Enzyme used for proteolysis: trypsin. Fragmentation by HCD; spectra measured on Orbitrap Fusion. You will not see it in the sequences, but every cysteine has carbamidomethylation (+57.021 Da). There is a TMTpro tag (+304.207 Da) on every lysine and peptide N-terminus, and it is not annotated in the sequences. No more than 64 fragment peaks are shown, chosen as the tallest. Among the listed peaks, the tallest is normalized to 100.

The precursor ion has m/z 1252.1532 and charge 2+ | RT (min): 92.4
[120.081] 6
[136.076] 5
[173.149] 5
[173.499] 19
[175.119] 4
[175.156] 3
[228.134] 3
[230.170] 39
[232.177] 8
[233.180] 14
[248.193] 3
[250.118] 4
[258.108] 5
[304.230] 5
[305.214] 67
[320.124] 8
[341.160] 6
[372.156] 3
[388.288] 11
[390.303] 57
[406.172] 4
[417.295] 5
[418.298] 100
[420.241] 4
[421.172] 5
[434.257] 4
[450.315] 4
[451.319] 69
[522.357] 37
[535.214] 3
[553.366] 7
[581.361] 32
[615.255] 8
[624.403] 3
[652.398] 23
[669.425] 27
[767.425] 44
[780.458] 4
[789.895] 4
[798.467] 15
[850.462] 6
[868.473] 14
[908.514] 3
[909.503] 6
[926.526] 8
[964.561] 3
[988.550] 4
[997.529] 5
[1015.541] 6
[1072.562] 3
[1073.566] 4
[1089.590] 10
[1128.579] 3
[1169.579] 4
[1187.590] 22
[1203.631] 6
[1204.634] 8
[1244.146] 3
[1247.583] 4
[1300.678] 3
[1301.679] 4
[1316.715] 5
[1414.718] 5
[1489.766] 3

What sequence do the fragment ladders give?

For the precursor at m/z 1252.1532 in charge state 2+, the neutral mass is 2502.292 Da.

The y series is read from the C-terminus and starts from water plus a proton (19.018):
y1 451.319: +432.301 = K(+304.21)
y2 522.357: +71.038 = A
y3 669.425: +147.068 = F
y4 798.467: +129.042 = E
y5 926.526: +128.059 = Q
y6 1089.590: +163.064 = Y
y7 1203.631: +114.041 = N
y8 1316.715: +113.084 = L/I
Between the last y ion and the whole peptide (MH+): 1186.58 = an open gap

b ladder, read from the N-terminal end, beginning with a proton (1.007):
b1 418.298: +417.291 = L/I with the terminal +304.21
b2 581.361: +163.063 = Y
b3 652.398: +71.037 = A
b4 767.425: +115.027 = D
b5 868.473: +101.048 = T
b6 1015.541: +147.068 = F
b7 1072.562: +57.021 = G
b8 1187.590: +115.028 = D
b9 1300.678: +113.088 = L/I
b10 1414.718: +114.040 = N

IYADTFGDINYQEFAK is the matched peptide, and its calculated mass is 2502.293 Da. These steps cannot tell L from I.

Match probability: 99%
Ion assignments:
ion	m/z
F immonium	120.081
Y immonium	136.076
int(IN)	228.134
int(QE)	258.108
intact tag	305.214
int(FGD)	320.124
a1+	390.303
int(NYQ)	406.172
b1+	418.298
int(YQE)	421.172
y1+	451.319
y2+	522.357
int(NYQE)	535.214
a2+	553.366
b2+	581.361
a3+	624.403
b3+	652.398
y3+	669.425
b4+	767.425
y4-H2O+	780.458
y4+	798.467
b5-H2O+	850.462
b5+	868.473
y5-H2O+	908.514
y5-NH3+	909.503
y5+	926.526
b6-H2O+	997.529
b6+	1015.541
b7+	1072.562
b7+ M+1	1073.566
y6+	1089.590
b8-H2O+	1169.579
b8+	1187.590
y7+	1203.631
y7+ M+1	1204.634
b9+	1300.678
b9+ M+1	1301.679
y8+	1316.715
b10+	1414.718